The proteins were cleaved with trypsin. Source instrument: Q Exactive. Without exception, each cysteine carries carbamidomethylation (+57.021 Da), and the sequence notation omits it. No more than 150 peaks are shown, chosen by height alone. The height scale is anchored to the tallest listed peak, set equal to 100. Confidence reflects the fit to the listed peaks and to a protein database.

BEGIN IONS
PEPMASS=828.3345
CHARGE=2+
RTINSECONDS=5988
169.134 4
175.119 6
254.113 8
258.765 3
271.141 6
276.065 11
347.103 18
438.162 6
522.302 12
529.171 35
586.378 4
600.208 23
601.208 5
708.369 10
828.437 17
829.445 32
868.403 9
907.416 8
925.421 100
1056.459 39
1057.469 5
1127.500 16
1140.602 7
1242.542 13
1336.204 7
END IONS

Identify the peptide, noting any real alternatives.
1. [Gln->pyro-Glu]-QAACDAMGCADTFVR (0.99)

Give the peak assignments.
925.421 is y8, 1056.459 is y9, 529.171 is b5, 600.208 is b6, 347.103 is int ACD, 1127.500 is y10, 522.302 is y4, 276.065 is int CD, 708.369 is y6, 868.403 is y7, 907.416 is y8-H2O, 254.113 is b3, 175.119 is y1, 1057.469 is y9 iso1, 601.208 is b6 iso1

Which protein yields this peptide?
DUF883 domain-containing protein (ygaM, A0A0F6B5K8, Salmonella typhimurium), residues 73 to 87 (shared; other genes: 12).